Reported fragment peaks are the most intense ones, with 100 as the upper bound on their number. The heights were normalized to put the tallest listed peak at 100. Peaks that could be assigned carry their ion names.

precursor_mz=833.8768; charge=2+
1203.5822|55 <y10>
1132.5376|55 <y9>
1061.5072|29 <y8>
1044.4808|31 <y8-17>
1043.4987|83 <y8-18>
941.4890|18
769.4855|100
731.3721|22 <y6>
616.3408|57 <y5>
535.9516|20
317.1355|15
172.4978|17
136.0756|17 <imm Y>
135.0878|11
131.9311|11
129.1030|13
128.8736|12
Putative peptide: GAGDYAAW[Oxidation]QDAQEIR
P(correct): 40%

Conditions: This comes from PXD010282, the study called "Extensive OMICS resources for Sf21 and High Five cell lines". Species in the dataset: Spodoptera frugiperda and Trichoplusia ni. Sample details: strain: High Five; material: cells; extract: tryptic peptides, high pH reversed-phase prefractionated; method: MaxQuant Andromeda peak list, HCD FTMS. Enzyme used for proteolysis: trypsin. Multiply charged fragments may be listed at their singly charged m/z, since the data were charge-deconvoluted.